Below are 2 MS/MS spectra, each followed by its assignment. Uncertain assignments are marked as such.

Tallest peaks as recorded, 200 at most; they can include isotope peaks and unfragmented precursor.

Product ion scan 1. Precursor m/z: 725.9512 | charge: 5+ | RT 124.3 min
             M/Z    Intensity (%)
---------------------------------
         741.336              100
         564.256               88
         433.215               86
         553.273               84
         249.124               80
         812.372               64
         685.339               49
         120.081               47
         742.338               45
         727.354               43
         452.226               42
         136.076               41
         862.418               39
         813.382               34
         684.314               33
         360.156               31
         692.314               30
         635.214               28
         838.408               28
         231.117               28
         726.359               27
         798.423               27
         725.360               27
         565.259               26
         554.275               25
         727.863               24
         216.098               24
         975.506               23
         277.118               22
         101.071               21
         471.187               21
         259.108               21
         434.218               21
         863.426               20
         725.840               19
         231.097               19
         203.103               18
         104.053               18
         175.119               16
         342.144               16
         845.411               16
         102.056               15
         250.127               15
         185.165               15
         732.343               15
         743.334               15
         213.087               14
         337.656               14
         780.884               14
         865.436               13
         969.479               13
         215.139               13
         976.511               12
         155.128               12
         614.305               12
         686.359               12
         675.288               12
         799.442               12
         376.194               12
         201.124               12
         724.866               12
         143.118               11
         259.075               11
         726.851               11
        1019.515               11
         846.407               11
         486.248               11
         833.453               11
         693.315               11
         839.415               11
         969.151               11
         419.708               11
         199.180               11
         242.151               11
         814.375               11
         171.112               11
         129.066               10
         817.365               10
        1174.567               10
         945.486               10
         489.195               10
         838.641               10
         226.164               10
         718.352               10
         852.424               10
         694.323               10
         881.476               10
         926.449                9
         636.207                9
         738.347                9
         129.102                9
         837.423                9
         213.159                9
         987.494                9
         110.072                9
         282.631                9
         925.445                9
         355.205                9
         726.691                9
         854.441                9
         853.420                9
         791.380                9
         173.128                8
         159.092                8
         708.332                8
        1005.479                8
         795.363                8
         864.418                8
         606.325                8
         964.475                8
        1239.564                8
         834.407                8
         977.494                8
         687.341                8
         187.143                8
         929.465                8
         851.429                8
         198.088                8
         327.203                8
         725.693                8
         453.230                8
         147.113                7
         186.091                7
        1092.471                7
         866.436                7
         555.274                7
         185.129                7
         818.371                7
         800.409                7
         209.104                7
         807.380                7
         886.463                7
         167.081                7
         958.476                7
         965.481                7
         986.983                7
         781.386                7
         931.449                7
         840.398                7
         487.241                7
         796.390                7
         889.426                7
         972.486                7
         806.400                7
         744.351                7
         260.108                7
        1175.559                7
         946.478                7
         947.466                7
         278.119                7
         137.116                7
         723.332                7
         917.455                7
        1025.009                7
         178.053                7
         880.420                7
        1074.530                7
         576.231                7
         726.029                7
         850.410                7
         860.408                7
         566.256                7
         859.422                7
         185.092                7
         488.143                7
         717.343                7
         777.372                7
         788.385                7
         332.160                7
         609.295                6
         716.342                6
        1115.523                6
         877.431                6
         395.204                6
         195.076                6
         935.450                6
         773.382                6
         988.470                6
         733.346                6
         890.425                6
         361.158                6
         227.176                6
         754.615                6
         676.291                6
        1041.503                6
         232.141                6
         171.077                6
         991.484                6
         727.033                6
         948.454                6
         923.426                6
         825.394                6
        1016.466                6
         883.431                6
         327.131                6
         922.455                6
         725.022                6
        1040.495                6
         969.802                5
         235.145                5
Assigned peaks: 101.07 = imm. Q, 102.06 = a1, 104.05 = imm. M, 110.07 = imm. H, 120.08 = imm. F, 136.08 = imm. Y, 175.12 = y1, 198.09 = int(GAS-18), 216.10 = int(GAS), 232.14 = y2, 249.12 = a2, 250.13 = a2 isotope, 259.11 = b2-18, 260.11 = int(AGM), 277.12 = b2, 278.12 = b2 isotope, 360.16 = b3-18, 361.16 = b3-18 isotope, 395.20 = y3, 434.22 = y4-18, 452.23 = y4, 453.23 = y4 isotope, 489.20 = b4-18, 553.27 = y5, 554.28 = y5 isotope, 555.27 = y5 2nd isotope, 576.23 = b5-18, 684.31 = y6, 708.33 = b12^2, 741.34 = y7, 742.34 = y7 isotope, 812.37 = y8, 813.38 = y8 isotope, 817.37 = b7-18, 818.37 = b7-18 isotope, 834.41 = b15-17^2, 1174.57 = y23^2
Peptide call: EFTESQLQ(+0.98)EGKHVIGLQMGSNRGASQAGMTGYGR, possible; EFTESQLQEGKHVIGLQMGSN(+0.98)RGASQAGMTGYGR, unlikely; EFTESQ(+0.98)LQEGKHVIGLQMGSNRGASQAGMTGYGR, unlikely; EFTESQLQEGKHVIGLQ(+0.98)MGSNRGASQAGMTGYGR, unlikely

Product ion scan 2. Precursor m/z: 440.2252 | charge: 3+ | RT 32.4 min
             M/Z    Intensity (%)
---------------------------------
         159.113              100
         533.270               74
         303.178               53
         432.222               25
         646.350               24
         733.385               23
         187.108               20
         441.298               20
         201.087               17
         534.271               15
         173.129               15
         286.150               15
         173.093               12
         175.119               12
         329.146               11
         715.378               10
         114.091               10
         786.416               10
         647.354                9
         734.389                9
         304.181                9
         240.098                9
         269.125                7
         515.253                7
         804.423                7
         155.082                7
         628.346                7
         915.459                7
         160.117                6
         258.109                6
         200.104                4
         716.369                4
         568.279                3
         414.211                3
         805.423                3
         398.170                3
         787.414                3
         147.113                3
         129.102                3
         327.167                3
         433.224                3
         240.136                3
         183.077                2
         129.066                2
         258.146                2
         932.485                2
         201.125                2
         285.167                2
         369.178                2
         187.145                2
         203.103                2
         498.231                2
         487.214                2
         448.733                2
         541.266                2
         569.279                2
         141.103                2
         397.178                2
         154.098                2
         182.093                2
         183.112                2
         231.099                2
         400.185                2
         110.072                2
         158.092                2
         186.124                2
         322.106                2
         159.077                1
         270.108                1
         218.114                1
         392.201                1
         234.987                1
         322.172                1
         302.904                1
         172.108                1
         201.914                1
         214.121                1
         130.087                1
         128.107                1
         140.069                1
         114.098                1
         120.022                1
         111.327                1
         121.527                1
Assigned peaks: 158.09 = y1-17, 159.08 = int(AS), 159.11 = a2, 160.12 = a2 isotope, 172.11 = int(QA-28), 173.09 = int(AQ(+0.98)-28), 173.13 = int(SL-28), 175.12 = y1, 183.11 = int(SL-18), 187.11 = b2, 200.10 = int(QA), 201.09 = int(AQ(+0.98)), 201.13 = int(SL), 203.10 = int(TE-28), 231.10 = int(TE), 240.14 = b3-18, 258.11 = int(Q(+0.98)Q), 258.15 = b3, 285.17 = y2-18, 286.15 = y2-17, 303.18 = y2, 304.18 = y2 isotope, 329.15 = int(AQ(+0.98)Q), 369.18 = b4-18, 400.19 = int(AQ(+0.98)QA), 414.21 = y3-18, 432.22 = y3, 433.22 = y3 isotope, 515.25 = b5, 533.27 = y4, 534.27 = y4 isotope, 568.28 = b6-18, 569.28 = b6-18 isotope, 628.35 = y5-18, 646.35 = y5, 647.35 = y5 isotope, 715.38 = y6-18, 733.39 = y6, 734.39 = y6 isotope, 786.42 = y7-18, 787.41 = y7-18 isotope, 804.42 = y7, 805.42 = y7 isotope, 915.46 = y8-17, 932.49 = y8
Peptide call: SVAQ(+0.98)QASLTEQR, probable; SVAQQ(+0.98)ASLTEQR, unlikely
Protein: Rap1 GTPase-GDP dissociation stimulator 1 (RAP1GDS1, P52306)

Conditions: Sampled organism(s): Homo sapiens. Protein cleavage by trypsin. Ions fragmented via HCD.